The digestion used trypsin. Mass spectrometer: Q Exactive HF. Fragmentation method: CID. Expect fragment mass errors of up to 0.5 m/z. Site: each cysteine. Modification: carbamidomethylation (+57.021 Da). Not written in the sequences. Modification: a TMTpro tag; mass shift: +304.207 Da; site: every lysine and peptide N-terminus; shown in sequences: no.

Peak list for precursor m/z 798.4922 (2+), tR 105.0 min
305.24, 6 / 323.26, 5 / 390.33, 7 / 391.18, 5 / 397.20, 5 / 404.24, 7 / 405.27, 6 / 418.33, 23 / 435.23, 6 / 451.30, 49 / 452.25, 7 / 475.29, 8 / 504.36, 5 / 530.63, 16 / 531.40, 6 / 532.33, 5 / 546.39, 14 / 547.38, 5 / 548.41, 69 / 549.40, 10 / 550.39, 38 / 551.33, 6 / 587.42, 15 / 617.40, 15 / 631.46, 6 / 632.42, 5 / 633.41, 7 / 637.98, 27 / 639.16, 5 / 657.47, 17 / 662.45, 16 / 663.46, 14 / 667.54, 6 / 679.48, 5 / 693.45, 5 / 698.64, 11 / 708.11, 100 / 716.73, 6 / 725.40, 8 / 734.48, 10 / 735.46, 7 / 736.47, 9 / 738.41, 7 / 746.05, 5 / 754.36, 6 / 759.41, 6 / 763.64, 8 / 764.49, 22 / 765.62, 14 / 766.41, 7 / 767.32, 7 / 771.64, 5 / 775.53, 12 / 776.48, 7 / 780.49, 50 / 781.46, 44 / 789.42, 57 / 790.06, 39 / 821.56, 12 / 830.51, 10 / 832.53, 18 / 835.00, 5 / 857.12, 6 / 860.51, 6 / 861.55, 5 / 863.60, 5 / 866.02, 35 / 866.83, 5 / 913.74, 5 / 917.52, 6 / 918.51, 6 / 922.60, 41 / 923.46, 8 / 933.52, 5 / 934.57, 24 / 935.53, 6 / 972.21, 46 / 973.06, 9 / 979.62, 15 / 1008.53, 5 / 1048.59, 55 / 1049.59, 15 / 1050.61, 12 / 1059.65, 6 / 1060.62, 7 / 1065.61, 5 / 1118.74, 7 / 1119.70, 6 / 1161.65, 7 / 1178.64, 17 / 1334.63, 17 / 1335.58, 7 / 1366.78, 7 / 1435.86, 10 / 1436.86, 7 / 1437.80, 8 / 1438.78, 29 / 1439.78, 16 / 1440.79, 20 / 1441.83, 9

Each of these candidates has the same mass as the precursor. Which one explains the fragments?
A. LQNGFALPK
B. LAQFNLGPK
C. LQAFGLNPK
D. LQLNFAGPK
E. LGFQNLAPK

Best fit: C

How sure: 99%
Peak identities: 451.30 y(1)+, 548.41 y(2)+, 662.45 y(3)+, 775.53 y(4)+, 832.53 y(5)+, 979.62 y(6)+, 1050.61 y(7)+, 1178.64 y(8)+, 418.33 b(1)+, 546.39 b(2)+, 617.40 b(3)+, 764.49 b(4)+, 821.56 b(5)+, 934.57 b(6)+, 1048.59 b(7)+, 1161.65 y(8)-NH3+, 917.52 b(6)-NH3+, 390.33 a(1)+, 736.47 a(4)+, 789.42 parent-H2O++, 452.25 y(1)+ M+1, 547.38 b(2)+ M+1, 549.40 y(2)+ M+1, 765.62 b(4)+ M+1, 776.48 y(4)+ M+1, 935.53 b(6)+ M+1, 1049.59 b(7)+ M+1